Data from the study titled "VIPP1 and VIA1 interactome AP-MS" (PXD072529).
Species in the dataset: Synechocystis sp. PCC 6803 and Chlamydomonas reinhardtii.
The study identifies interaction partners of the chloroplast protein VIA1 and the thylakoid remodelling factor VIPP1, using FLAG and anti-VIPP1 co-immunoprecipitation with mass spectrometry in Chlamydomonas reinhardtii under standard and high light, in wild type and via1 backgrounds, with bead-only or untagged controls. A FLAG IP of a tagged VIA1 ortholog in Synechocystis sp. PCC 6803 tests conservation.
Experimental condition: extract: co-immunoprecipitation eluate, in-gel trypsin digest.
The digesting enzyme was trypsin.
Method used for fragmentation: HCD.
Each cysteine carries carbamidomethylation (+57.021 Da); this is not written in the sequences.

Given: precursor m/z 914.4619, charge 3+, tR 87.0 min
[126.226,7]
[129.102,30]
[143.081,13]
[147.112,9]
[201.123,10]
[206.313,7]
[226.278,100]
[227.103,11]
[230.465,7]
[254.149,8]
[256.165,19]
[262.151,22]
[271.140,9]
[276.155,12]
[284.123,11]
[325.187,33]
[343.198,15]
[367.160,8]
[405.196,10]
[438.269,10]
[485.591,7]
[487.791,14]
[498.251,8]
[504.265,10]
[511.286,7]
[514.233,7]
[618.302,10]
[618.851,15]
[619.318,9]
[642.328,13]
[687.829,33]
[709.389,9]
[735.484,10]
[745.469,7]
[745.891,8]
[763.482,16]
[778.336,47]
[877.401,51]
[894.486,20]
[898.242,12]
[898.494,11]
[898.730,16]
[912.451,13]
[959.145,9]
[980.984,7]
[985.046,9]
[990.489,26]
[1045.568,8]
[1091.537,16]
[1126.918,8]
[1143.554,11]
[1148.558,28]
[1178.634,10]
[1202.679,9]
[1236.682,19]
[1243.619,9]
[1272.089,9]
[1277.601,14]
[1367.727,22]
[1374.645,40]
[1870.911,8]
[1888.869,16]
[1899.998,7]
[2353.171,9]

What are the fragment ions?
877.40 = y7; 778.34 = y6; 1374.65 = y12; 687.83 = y12 2+; 325.19 = b4-H2O; 129.10 = y1-H2O; 1148.56 = y10; 990.49 = y8; 1367.73 = b14; 1236.68 = b13; 256.17 = b3; 1091.54 = y9; 343.20 = b4; 618.85 = b13 2+; 1277.60 = y11; 143.08 = b2; 276.16 = y2; 1143.55 = y21 2+; 227.10 = internal PE; 284.12 = internal PEG; 618.30 = y5; 201.12 = internal LS; 438.27 = b5-H2O; 405.20 = y3; 504.27 = y4; 147.11 = y1; 1243.62 = y23 2+; 271.14 = internal GNV; 709.39 = b8-NH3; 498.25 = internal PEGTI; 514.23 = internal PLGDM

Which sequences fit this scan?
AALSIGNVKPLGDMPEGTIVCNVEEK
Conf.: 0.99